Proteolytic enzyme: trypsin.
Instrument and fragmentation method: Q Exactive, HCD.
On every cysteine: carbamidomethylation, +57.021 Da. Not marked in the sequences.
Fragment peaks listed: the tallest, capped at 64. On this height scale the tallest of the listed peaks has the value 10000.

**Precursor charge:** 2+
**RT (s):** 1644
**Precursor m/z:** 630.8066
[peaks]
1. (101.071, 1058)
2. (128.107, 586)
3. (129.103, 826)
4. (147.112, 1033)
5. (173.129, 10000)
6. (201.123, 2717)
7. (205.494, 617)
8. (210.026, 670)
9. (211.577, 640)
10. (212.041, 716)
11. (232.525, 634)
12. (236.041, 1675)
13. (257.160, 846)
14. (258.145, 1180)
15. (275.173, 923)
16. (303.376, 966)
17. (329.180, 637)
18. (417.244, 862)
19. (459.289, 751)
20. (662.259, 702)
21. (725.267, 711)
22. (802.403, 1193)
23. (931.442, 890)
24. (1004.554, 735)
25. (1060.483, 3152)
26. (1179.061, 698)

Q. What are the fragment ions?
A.
mz,ion
147.112,y1
275.173,y2
459.289,y4
802.403,y7
931.442,y8
1060.483,y9
201.123,b2
129.103,y1-H2O
257.160,y2-H2O
258.145,y2-NH3
173.129,a2
101.071,imm Q

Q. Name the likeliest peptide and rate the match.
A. TVEENNDAIQK
Certainty: confident
Not ruled out: none in contention

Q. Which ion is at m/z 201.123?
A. m/z 201.123 is assigned as b2, that is, the first 2 residues (TV), charge 1+.